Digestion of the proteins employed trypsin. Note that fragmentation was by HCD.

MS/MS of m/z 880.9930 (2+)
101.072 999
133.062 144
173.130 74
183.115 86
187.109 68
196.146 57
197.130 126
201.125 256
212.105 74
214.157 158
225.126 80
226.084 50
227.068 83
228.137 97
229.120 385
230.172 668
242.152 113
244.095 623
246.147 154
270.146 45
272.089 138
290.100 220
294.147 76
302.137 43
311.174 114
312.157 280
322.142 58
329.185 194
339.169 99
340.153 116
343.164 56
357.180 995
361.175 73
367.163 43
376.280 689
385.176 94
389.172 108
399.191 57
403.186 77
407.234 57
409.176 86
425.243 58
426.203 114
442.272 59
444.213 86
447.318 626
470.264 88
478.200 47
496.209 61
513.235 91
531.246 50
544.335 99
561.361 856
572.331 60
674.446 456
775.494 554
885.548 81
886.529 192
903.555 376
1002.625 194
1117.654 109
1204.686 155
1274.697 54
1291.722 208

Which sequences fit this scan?
#1 IDQLSSDVQTLNAK[TMT6plex] (99%)

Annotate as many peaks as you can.
376.280 [y1] | 447.318 [y2] | 561.361 [y3] | 674.446 [y4] | 775.494 [y5] | 903.555 [y6] | 1002.625 [y7] | 1117.654 [y8] | 1204.686 [y9] | 1291.722 [y10] | 229.120 [b2] | 357.180 [b3] | 470.264 [b4] | 544.335 [y3-17] | 885.548 [y6-18] | 886.529 [y6-17] | 1274.697 [y10-17] | 339.169 [b3-18] | 340.153 [b3-17] | 201.125 [a2] | 329.185 [a3] | 442.272 [a4] | 214.157 [int. QL-28] | 228.137 [int. VQ] | 242.152 [int. QL] | 244.095 [int. DQ] | 272.089 [int. SSD-18] | 290.100 [int. SSD] | 302.137 [int. SDV] | 343.164 [int. DVQ] | 389.172 [int. SSDV] | 403.186 [int. LSSD] | 444.213 [int. DQLS] | 101.072 [imm Q] | 230.172 [tag ion]

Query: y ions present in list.
y1, y2, y3, y4, y5, y6, y7, y8, y9 and y10.